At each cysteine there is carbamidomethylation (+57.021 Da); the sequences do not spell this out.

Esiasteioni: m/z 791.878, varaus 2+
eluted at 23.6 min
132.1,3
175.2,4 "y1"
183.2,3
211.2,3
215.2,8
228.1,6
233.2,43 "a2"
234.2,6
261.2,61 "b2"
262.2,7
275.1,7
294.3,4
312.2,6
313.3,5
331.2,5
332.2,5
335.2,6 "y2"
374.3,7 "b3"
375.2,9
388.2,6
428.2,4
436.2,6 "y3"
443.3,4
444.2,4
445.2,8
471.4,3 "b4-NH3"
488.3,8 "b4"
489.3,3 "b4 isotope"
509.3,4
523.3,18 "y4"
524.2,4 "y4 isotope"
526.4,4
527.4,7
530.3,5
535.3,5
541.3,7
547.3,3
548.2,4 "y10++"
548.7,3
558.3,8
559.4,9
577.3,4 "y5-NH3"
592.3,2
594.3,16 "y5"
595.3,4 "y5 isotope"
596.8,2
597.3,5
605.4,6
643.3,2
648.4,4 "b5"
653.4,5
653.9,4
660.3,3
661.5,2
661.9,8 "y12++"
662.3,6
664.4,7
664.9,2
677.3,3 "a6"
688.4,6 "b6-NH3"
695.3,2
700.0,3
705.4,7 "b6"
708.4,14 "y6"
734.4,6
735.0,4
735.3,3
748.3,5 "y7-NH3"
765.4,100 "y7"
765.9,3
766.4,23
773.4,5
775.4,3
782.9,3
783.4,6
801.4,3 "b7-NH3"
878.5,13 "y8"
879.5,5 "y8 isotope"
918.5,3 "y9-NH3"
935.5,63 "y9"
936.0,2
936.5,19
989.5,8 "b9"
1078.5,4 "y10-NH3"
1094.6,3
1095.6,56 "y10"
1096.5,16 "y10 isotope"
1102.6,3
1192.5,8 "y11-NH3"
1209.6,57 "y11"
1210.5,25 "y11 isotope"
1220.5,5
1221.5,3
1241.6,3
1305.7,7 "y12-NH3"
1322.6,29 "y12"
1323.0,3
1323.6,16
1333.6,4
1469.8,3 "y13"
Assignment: IFLNCGIGNASTCR, 0.99
Modified residues: only the fixed ones
Elemental formula: C65H107N21O21S2
Explained intensity: 66%
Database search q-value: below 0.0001
Observed mass: 1581.741 Da
Residues whose order the peaks leave open: none

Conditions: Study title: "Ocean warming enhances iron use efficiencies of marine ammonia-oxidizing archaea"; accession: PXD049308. Organism: Nitrosopumilus maritimus SCM1. Digestion: trypsin. MS instrument: Orbitrap Fusion. Fragment tolerance: 0.5 m/z.